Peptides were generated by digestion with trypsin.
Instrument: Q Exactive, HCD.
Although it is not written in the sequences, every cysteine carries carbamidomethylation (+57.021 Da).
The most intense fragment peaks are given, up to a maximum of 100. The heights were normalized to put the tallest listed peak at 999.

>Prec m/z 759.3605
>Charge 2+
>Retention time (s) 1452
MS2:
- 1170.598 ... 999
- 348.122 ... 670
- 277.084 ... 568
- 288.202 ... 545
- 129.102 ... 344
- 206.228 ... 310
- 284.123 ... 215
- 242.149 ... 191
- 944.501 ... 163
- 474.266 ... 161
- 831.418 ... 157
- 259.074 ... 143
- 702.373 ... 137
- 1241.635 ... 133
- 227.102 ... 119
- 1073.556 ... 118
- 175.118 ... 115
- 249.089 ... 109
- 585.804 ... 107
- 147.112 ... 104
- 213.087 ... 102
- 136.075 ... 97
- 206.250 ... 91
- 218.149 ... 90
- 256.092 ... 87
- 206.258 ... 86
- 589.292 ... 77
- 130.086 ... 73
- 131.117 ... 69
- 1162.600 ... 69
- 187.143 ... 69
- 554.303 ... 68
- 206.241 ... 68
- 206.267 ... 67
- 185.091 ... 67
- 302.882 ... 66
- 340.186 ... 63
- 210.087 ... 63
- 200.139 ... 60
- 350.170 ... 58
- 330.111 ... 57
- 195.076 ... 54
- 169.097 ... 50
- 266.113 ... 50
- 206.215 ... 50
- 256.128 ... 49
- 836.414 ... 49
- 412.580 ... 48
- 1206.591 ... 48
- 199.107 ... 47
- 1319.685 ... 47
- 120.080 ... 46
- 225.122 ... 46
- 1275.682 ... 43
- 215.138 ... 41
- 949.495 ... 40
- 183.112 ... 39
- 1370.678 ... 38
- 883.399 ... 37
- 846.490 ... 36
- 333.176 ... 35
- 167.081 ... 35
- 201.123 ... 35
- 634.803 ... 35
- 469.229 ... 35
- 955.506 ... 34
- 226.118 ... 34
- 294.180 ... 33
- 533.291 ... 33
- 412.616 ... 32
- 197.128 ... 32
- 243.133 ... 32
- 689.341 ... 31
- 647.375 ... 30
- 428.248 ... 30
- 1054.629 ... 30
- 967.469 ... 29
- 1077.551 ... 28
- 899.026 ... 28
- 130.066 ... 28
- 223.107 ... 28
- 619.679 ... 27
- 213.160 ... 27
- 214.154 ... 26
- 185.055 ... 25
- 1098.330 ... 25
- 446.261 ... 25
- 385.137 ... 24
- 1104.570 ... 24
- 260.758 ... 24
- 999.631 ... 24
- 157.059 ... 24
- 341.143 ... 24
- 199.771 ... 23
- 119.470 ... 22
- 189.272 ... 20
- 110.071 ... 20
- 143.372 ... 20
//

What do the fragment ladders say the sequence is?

The precursor is at m/z 759.3605, its charge is 2+, and its neutral mass is 1516.706 Da.

We read the y series from the C-terminus, starting from water plus a proton (19.018):
y1 175.118: +156.100 = R
y2 288.202: +113.084 = L/I
y? 474.266: +186.064 = a gap that fits W, or A + D, or E + G (order open)
y? 589.292: +115.026 = D
y? 702.373: +113.081 = L/I
y? 831.418: +129.045 = E
y? 944.501: +113.083 = L/I
y? 1170.598: +226.097 = a gap that fits E + P (order open)
y? 1241.635: +71.037 = A
y? 1370.678: +129.043 = E
Spacing between the final y ion and MH+: 147.04 = M(+15.99)

b series | from N-terminus | start H+ (1.007):
b2 277.084: +276.077 = a gap that fits E + M(+15.99) (order open)
b3 348.122: +71.038 = A

These steps get as far as M[Oxidation]EA[226.097]LELD[186.064]LR, leaving the gaps open. Mass does not tell L from I, so L stands for either.

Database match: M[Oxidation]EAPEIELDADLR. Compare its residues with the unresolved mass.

PE weighs 226.095, for the gap of 226.097.
AD weighs 186.064, for the gap of 186.064.
The peptide's calculated mass is 1516.708 Da.

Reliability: almost certain
Ions assigned: {"int AP": 169.097, "y1": 175.118, "int PE-28": 199.107, "b2-64": 213.087, "int EI-28": 215.138, "int EI-18": 225.122, "int PE": 227.102, "int EI": 243.133, "a2": 249.089, "b2-18": 259.074, "b2": 277.084, "b3-64": 284.123, "y2": 288.202, "b3-18": 330.111, "int PEI": 340.186, "b3": 348.122, "int PEIE": 469.229, "y4": 474.266, "y10^2+": 585.804, "y5": 589.292, "y6": 702.373, "y7": 831.418, "y8": 944.501, "y10": 1170.598, "y11": 1241.635, "y12": 1370.678}